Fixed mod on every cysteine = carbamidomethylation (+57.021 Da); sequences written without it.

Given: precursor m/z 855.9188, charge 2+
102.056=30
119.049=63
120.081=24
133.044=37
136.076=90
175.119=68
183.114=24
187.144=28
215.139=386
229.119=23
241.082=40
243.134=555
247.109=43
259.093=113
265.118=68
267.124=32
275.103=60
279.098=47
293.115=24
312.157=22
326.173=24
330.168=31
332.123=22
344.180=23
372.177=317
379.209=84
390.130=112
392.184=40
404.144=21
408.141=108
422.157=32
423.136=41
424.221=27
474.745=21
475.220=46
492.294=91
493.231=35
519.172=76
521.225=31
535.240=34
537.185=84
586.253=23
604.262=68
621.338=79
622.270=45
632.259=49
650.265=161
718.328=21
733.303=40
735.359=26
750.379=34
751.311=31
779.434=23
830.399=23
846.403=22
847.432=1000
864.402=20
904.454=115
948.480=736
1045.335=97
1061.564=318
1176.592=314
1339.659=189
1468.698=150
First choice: IEEYDITPEELGFR [99%]
Theoretical neutral mass: 1709.8148 Da
Precursor mass error: +4.8 ppm
Explained intensity: 86%
Bond coverage: 11 of 13
Source protein: H-NS histone family protein (BTH_II2207, Q2T354)
Species: Burkholderia thailandensis
Observed mass: 1709.823 Da
Residues the ladder does not order: I1-E2, G12-F13
Peaks accounted for:
102.056=30 [immonium E]
119.049=63 [n/a]
120.081=24 [immonium F]
133.044=37 [n/a]
136.076=90 [immonium Y]
175.119=68 [y1]
183.114=24 [n/a]
187.144=28 [n/a]
215.139=386 [a2]
229.119=23 [internal DI]
241.082=40 [internal EE-H2O]
243.134=555 [b2]
247.109=43 [n/a]
259.093=113 [internal EE]
265.118=68 [internal EY-CO]
267.124=32 [n/a]
275.103=60 [internal EY-H2O]
279.098=47 [internal YD]
293.115=24 [internal EY]
312.157=22 [internal DIT-H2O]
326.173=24 [n/a]
330.168=31 [internal DIT]
332.123=22 [n/a]
344.180=23 [a3]
372.177=317 [b3]
379.209=84 [y3]
390.130=112 [internal EYD-H2O]
392.184=40 [internal YDI]
404.144=21 [internal EEY-H2O]
408.141=108 [internal EYD]
422.157=32 [internal EEY]
423.136=41 [n/a]
424.221=27 [y7++]
474.745=21 [y8++]
475.220=46 [n/a]
492.294=91 [y4]
493.231=35 [internal YDIT]
519.172=76 [n/a]
521.225=31 [internal EYDI]
535.240=34 [b4]
537.185=84 [internal EEYD]
586.253=23 [n/a]
604.262=68 [n/a]
621.338=79 [y5]
622.270=45 [a5]
632.259=49 [b5-H2O]
650.265=161 [b5]
718.328=21 [n/a]
733.303=40 [n/a]
735.359=26 [n/a]
750.379=34 [y6]
751.311=31 [n/a]
779.434=23 [n/a]
830.399=23 [y7-NH3]
846.403=22 [n/a]
847.432=1000 [y7]
864.402=20 [b7]
904.454=115 [n/a]
948.480=736 [y8]
1045.335=97 [n/a]
1061.564=318 [y9]
1176.592=314 [y10]
1339.659=189 [y11]
1468.698=150 [y12]

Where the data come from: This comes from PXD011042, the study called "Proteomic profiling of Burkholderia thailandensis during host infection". The study covers Homo sapiens and Burkholderia thailandensis. Experimental condition: extract: total lysate (input); fraction: gel band 10. Peptides were generated by digestion with trypsin. Tandem mass spectra were obtained on Q Exactive.